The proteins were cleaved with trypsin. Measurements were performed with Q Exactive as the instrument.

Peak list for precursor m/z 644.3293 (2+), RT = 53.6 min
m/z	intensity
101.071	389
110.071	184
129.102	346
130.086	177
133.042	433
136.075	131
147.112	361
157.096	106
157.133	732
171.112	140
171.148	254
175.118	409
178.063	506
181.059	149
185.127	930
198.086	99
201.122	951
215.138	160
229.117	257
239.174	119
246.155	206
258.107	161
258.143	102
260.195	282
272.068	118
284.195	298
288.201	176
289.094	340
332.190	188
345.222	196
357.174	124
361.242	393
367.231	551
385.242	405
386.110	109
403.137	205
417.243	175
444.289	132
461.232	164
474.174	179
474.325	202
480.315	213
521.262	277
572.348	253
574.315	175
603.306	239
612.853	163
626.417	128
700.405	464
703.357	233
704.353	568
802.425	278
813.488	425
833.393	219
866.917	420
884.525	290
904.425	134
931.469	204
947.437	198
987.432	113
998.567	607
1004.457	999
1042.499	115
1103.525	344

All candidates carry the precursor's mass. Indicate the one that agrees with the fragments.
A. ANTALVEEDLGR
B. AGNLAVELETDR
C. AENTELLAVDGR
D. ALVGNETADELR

D, which is ALVGNETADELR.

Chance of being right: 99%
What each peak is: y1 = 175.118 | y2 = 288.201 | y3 = 417.243 | y5 = 603.306 | y6 = 704.353 | y7 = 833.393 | y8 = 947.437 | y9 = 1004.457 | y10 = 1103.525 | b2 = 185.127 | b3 = 284.195 | y9-NH3 = 987.432 | a2 = 157.133